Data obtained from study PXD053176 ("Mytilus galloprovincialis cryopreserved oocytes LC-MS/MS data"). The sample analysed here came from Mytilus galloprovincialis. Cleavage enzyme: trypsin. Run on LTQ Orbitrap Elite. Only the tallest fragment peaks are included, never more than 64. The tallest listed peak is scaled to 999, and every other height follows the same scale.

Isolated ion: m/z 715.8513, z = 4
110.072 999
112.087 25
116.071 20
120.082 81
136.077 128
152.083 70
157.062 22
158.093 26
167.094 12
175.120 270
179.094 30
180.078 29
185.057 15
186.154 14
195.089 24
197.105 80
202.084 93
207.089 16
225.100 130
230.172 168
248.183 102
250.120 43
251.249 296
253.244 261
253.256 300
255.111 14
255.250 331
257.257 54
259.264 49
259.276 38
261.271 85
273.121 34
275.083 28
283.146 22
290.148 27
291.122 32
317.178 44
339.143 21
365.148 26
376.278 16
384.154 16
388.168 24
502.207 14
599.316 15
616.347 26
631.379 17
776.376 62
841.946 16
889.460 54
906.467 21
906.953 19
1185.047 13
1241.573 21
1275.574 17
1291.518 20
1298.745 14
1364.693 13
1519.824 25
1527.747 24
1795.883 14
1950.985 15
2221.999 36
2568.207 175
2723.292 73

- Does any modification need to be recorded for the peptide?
  Yes - a TMT 6/10/11-plex tag on K13 and carbamidomethylation on C15.

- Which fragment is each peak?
  175.120 = y1, 290.148 = y2, 616.347 = y5, 776.376 = y6, 889.460 = y7, 1519.824 = y10, 841.946 = y11++, 906.467 = y12++, 2723.292 = y19, 225.100 = b2, 339.143 = b3, 502.207 = b4, 158.093 = y1-NH3, 273.121 = y2-NH3, 599.316 = y5-NH3, 1950.985 = y13-NH3, 207.089 = b2-H2O, 197.105 = a2, 202.084 = SN internal, 275.083 = C(+57.02)N internal, 365.148 = SNY internal, 388.168 = IC(+57.02)N internal, 631.379 = SWK(+229.16) internal, 110.072 = immonium H, 112.087 = immonium R-NH3, 120.082 = immonium F, 136.077 = immonium Y, 230.172 = intact tag

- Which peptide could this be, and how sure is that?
  HSNYFEDREYSWK(+229.16)IC(+57.02)NLVDR
Certainty: 99%
Lower-ranked matches: -